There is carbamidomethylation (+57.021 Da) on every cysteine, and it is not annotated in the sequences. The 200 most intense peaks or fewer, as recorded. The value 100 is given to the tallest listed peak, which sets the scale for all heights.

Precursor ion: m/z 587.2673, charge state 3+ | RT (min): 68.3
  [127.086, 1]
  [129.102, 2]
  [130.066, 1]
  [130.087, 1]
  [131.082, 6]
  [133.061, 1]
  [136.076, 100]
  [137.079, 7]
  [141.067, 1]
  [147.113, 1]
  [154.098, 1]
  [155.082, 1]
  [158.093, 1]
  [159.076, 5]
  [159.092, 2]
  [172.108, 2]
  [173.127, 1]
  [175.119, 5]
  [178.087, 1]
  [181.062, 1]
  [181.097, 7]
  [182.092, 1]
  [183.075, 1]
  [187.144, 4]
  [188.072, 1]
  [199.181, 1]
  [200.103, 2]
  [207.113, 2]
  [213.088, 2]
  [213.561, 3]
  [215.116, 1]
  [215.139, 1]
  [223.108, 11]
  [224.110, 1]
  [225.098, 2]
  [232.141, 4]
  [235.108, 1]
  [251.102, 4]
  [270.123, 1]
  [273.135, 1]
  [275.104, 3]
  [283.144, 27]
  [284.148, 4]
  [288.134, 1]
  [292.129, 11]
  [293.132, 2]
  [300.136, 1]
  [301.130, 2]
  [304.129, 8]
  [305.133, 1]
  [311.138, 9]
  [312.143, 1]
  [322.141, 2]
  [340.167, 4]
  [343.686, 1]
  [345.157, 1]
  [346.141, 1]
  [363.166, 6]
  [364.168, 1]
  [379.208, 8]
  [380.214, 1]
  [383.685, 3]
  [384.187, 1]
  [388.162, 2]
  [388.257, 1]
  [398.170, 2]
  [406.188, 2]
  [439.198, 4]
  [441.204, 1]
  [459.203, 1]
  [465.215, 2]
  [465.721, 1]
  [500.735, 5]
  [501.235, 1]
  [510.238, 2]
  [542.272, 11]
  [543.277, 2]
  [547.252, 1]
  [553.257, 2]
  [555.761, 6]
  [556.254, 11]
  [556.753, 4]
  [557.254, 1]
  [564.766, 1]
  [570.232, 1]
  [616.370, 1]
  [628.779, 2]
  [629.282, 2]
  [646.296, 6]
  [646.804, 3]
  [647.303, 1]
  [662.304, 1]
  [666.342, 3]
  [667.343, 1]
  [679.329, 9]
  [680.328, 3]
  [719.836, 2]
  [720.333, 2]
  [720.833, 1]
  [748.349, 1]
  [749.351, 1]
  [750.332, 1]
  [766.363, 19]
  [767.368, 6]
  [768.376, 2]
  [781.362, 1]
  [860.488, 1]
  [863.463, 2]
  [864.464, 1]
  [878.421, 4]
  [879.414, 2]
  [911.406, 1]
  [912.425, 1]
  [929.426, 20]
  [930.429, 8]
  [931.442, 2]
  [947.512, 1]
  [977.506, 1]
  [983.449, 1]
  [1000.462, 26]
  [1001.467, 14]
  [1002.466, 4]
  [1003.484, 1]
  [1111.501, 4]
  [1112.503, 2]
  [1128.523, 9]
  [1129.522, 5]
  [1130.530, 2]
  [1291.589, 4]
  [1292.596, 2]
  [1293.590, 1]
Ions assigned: 175.12 = y1; 232.14 = y2; 379.21 = y3; 542.27 = y4; 679.33 = y5; 340.17 = y5^2; 766.36 = y6; 383.69 = y6^2; 929.43 = y7; 465.22 = y7^2; 1000.46 = y8; 500.74 = y8^2; 1128.52 = y9; 564.77 = y9^2; 1291.59 = y10; 646.30 = y10^2; 719.84 = y11^2; 159.08 = b2; 322.14 = b3; 158.09 = y1-NH3; 215.12 = y2-NH3; 662.30 = y5-NH3; 748.35 = y6-H2O; 1111.50 = y9-NH3; 555.76 = y9-H2O^2; 556.25 = y9-NH3^2; 141.07 = b2-H2O; 304.13 = b3-H2O; 131.08 = a2; 172.11 = internal QA-CO; 200.10 = internal QA; 207.11 = internal AY-CO; 223.11 = internal SY-CO; 225.10 = internal SH; 235.11 = internal AY; 251.10 = internal SY; 273.14 = internal HY-CO; 283.14 = internal YF-CO; 292.13 = internal YQ; 301.13 = internal HY; 311.14 = internal YF; 363.17 = internal YQA; 388.16 = internal YSH; 398.17 = internal SYF; 439.20 = internal FYQ; 510.24 = internal FYQA; 136.08 = Y immonium; 137.08 = Y immonium iso1; 224.11 = internal SY-CO iso1; 284.15 = internal YF-CO iso1; 293.13 = internal YQ iso1; 305.13 = b3-H2O iso1; 312.14 = internal YF iso1; 364.17 = internal YQA iso1; 380.21 = y3 iso1; 384.19 = y6^2 iso1; 465.72 = y7^2 iso1; 501.24 = y8^2 iso1; 543.28 = y4 iso1; 556.75 = y9-NH3^2 iso1; 557.25 = y9-NH3^2 iso2; 680.33 = y5 iso1; 720.33 = y11^2 iso1; 720.83 = y11^2 iso2; 767.37 = y6 iso1; 768.38 = y6 iso2; 930.43 = y7 iso1; 1001.47 = y8 iso1; 1002.47 = y8 iso2; 1112.50 = y9-NH3 iso1; 1129.52 = y9 iso1; 1130.53 = y9 iso2; 1292.60 = y10 iso1; 1293.59 = y10 iso2
Peptide candidates:
- ASYFYQAYSHYFGR (high)
Theoretical neutral mass: 1758.7791 Da; Precursor mass error: +0.6 ppm; Matched intensity: 86%; Bond coverage: 12 of 13; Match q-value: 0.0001; From protein: Ferritin (DPMN_167929, A0A9D4IZ26); Location: 40-53; Taxon: Dreissena polymorpha; Precursor neutral mass: 1758.780 Da

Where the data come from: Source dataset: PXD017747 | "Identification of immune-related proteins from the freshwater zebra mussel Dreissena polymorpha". Source species: Dreissena polymorpha. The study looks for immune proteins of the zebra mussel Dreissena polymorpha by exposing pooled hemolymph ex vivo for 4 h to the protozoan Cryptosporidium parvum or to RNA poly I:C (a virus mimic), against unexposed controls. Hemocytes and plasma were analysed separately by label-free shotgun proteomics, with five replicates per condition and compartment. Protease for the digest: trypsin. Measured on Q Exactive HF.